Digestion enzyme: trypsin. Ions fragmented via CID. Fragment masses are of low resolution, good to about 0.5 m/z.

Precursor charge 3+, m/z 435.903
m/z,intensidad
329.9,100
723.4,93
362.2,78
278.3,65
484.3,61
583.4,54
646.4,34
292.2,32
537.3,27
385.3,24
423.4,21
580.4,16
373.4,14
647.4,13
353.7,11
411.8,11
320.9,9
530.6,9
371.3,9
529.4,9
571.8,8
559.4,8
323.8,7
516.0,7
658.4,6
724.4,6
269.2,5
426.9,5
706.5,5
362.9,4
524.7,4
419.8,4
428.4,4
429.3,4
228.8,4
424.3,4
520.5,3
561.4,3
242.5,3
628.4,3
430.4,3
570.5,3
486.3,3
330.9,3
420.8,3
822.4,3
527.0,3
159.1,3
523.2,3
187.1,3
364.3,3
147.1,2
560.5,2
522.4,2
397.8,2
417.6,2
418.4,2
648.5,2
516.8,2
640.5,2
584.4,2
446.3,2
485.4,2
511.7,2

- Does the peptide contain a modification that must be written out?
  None.

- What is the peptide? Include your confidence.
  {"IRDVVWNFEK": "99%"}

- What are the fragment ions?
  y5 at 723.4 | y5^2+ at 362.2 | b4 at 484.3 | b5 at 583.4 | b5^2+ at 292.2 | y4 at 537.3 | b3 or b6^2+ at 385.3 | y3 at 423.4 | b9^2+ at 580.4 | y6^2+ at 411.8 | y5 isotope at 724.4 | y3 isotope at 424.3 | y6 at 822.4 | imm W at 159.1 | y1 at 147.1 | b5 isotope at 584.4 | b4 isotope at 485.4

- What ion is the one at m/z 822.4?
  You are looking at y6 at m/z 822.4, which corresponds to the last 6 residues (VWNFEK), charge 1+.